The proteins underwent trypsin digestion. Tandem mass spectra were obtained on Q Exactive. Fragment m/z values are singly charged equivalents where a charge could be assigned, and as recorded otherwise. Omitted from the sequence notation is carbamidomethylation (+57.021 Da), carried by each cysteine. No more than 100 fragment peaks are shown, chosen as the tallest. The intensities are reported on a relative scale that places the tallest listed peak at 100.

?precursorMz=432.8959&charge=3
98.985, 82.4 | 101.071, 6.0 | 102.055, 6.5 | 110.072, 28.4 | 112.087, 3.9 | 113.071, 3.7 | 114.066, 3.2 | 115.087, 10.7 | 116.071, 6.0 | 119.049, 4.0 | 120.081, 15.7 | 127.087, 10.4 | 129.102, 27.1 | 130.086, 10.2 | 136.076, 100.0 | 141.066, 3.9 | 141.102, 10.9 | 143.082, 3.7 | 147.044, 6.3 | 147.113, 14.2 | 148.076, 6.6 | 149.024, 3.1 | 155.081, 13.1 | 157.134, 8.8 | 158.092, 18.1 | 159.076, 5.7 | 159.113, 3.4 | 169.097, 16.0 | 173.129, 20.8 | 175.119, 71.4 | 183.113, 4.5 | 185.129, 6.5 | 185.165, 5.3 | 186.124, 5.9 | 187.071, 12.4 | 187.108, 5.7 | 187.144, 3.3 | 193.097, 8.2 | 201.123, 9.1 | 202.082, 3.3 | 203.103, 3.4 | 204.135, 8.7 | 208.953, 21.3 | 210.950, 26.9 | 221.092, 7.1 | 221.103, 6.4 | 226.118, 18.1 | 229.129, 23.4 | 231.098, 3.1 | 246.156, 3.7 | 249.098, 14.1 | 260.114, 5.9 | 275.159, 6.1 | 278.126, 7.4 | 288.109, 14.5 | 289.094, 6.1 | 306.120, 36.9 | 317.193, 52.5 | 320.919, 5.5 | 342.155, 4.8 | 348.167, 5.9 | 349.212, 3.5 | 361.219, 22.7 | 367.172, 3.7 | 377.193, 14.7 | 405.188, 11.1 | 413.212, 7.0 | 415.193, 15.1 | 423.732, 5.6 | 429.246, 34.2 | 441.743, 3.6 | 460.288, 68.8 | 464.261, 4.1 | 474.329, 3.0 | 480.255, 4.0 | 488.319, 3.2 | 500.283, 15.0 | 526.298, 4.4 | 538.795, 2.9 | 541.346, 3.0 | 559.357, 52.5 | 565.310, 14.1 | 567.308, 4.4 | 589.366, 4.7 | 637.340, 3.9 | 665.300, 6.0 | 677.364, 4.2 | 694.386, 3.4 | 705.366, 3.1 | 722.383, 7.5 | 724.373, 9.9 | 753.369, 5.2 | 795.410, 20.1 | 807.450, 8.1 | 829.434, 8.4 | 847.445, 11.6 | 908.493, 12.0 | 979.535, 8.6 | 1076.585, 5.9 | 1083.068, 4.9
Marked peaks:
101.071 imm(Q)
110.072 imm(H)
129.102 y1-H2O
130.086 y1-NH3
136.076 imm(Y)
147.113 y1
186.124 y2-H2O
187.108 y2-NH3
193.097 a2
204.135 y2
221.092 b2
226.118 internal-GPA
367.172 internal-ASHA
429.246 y4
500.283 y5
538.795 y11²⁺
567.308 y12²⁺
637.340 y6
724.373 y7
795.410 y8
908.493 y9
979.535 y10
1076.585 y11
Putative IDs:
1) YGPALASHAPQGK | almost certain
Mods: none | Elemental formula: C58H89N17O17 | Theoretical neutral mass: 1295.6622 Da | Error: +2.8 ppm | Matched intensity: 28%